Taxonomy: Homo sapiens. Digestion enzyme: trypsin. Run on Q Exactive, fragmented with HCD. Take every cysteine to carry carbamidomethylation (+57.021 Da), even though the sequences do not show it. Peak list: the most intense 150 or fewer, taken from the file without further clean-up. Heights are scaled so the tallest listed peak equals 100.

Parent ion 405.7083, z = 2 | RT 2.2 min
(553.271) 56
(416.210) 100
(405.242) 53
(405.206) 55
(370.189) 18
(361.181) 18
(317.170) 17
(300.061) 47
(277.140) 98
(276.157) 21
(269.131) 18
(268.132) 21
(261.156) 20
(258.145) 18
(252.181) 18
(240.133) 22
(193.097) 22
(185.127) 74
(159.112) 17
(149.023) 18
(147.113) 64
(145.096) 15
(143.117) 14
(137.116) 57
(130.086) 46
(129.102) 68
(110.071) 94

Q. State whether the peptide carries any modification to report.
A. Yes, it carries a heavy SILAC label on R8.

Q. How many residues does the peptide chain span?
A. The peptide is 8 residues long.

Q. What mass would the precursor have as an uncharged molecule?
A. By the relation M = (m/z − 1.00728) × 2, M is 809.402 Da.

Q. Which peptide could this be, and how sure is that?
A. ASVHSSGR[Label:13C(6)15N(4)]
Match probability: 0.95
Runners-up: none found

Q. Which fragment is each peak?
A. 185.127 y1, 416.210 y4, 553.271 y5, 277.140 y5++, 370.189 y7++, 258.145 b3, 268.132 y5-H2O++, 361.181 y7-H2O++, 240.133 b3-H2O, 110.071 imm H

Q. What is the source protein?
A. FACT complex subunit SPT16 (SUPT16H, Q9Y5B9), residues 1022 to 1029.

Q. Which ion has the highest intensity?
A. m/z 416.210 is labelled y4, which refers to the last 4 residues (SSGR), charge 1+.

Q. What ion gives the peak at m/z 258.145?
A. m/z 258.145 is b3: the first 3 residues (ASV), charge 1+.

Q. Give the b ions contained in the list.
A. b3.